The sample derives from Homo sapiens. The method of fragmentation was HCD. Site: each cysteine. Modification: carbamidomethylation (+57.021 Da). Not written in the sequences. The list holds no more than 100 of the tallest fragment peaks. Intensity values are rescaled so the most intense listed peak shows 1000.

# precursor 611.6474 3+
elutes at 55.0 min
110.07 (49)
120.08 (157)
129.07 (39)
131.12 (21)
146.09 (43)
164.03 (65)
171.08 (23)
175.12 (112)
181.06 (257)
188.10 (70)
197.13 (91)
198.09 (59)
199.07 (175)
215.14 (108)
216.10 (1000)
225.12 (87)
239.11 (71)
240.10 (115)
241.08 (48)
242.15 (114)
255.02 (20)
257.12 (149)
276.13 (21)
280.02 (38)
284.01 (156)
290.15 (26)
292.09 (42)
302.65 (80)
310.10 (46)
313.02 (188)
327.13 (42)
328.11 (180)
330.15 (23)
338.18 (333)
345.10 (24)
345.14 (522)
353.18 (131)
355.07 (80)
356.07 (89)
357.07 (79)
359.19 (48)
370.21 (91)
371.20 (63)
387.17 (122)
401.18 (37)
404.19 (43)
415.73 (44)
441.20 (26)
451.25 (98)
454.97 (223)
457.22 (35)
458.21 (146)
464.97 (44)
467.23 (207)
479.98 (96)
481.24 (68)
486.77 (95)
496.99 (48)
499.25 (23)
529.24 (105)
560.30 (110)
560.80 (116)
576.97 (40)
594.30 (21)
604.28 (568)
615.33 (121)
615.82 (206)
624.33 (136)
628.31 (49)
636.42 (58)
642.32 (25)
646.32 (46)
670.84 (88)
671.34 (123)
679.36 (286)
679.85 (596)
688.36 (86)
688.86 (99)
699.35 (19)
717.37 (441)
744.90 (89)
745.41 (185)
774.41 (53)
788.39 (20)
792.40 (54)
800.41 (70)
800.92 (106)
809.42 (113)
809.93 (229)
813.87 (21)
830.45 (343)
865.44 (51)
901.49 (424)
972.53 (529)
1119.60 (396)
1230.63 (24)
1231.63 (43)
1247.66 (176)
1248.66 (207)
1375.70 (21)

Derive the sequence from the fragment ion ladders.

The precursor, m/z 611.6474 with charge state 3+, has neutral mass 1831.920 Da.

y series | from C-terminus | start H2O + H+ (19.018):
y1 175.12: +156.10 = R
y2 338.18: +163.06 = Y
y3 467.23: +129.05 = E
y4 604.28: +137.05 = H
y5 717.37: +113.09 = L/I
y6 830.45: +113.08 = L/I
y7 901.49: +71.04 = A
y8 972.53: +71.04 = A
y9 1119.60: +147.07 = F
y10 1247.66: +128.06 = Q
y11 1375.70: +128.04 = Q
MH+ minus the last y ion: 457.23 = a gap, left open

Beginning at a proton (1.007), read the b ions from the N-terminus:
b2 216.10: +215.09 = possibly N + T, or Q + S
b3 345.14: +129.04 = E

Across the two ladders, b 345.14 to the complement of y 1375.70: 113.09 = L/I

Putting the steps together: [gap 215.09]ELQQFAALLHEYR. This is not a full sequence. Read L as L or I.

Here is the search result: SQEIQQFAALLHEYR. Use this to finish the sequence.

The gap of 215.09 is SQ, calculated 215.091.
Its calculated mass is 1831.922 Da, and the precursor gives 1831.920.

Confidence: very high, 99%
Annotation: 110.07 [Imm-H], 120.08 [Imm-F], 175.12 [y1], 188.10 [a2], 198.09 [b2-H2O], 199.07 [b2-NH3], 216.10 [b2], 242.15 [int(IQ)], 257.12 [int(QQ)], 276.13 [int(QF)], 290.15 [int(FAA)], 302.65 [y4^2+], 327.13 [b3-H2O], 328.11 [b3-NH3], 338.18 [y2], 345.14 [b3], 353.18 [int(QEI-H2O)], 359.19 [y5^2+], 370.21 [int(IQQ)], 371.20 [int(QEI)], 404.19 [int(QQF)], 415.73 [y6^2+], 441.20 [b4-NH3], 451.25 [y7^2+], 467.23 [y3], 486.77 [y8^2+], 499.25 [int(QEIQ)], 560.30 [y9^2+], 560.80 [y9^2+ M+1], 604.28 [y4], 615.33 [y10-H2O^2+], 615.82 [y10-NH3^2+], 624.33 [y10^2+], 679.36 [y11-H2O^2+], 679.85 [y11-NH3^2+], 688.36 [y11^2+], 688.86 [y11^2+ M+1], 717.37 [y5], 744.90 [y12^2+], 800.41 [y13-H2O^2+], 809.42 [y13^2+], 830.45 [y6], 901.49 [y7], 972.53 [y8], 1119.60 [y9], 1230.63 [y10-NH3], 1247.66 [y10], 1248.66 [y10 M+1], 1375.70 [y11]